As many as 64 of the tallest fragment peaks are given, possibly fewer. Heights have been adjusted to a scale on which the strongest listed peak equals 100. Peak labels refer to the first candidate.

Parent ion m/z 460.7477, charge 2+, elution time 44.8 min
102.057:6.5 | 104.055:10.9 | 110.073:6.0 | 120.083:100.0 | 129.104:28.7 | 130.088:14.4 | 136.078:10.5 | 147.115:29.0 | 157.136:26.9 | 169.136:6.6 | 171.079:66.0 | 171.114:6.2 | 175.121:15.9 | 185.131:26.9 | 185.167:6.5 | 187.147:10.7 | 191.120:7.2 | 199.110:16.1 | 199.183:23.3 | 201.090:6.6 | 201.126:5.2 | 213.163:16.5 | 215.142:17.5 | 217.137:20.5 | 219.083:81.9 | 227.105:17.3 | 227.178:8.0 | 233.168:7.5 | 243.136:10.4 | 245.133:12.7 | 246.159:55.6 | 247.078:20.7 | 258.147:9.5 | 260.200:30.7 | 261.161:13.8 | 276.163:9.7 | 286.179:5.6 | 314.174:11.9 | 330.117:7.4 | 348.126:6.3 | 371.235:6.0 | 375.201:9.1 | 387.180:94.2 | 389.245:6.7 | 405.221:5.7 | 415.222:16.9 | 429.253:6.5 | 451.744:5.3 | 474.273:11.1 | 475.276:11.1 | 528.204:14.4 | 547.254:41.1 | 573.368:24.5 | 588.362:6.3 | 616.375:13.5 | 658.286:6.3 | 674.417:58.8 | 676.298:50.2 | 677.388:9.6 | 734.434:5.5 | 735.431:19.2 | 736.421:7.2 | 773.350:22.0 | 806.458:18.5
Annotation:
- Imm-E, 102.057
- Imm-M, 104.055
- y1-18, 129.104
- y1-17, 130.088
- y1, 147.115
- a2, 219.083
- b2, 247.078
- y2, 260.200
- TLA internal, 286.179
- LAE internal, 314.174
- b3-18, 330.117
- b3, 348.126
- y3-18, 371.235
- y3, 389.245
- TLAE internal, 415.222
- prec-18^2+, 451.744
- y5, 573.368
- y6, 674.417
Plausible peptides:
1) DMTLAEIK, 0.98
PTMs: none | Calculated monoisotopic mass: 919.4685 Da | Precursor error: +13.4 ppm | Share of listed intensity explained: 29% | Bonds covered: 5 of 7 | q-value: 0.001 | Neutral mass: 919.481 Da

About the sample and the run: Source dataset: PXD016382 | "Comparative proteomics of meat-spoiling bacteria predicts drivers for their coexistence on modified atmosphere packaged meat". Peptides were produced with trypsin as the protease. Setup: Q Exactive HF-X, HCD.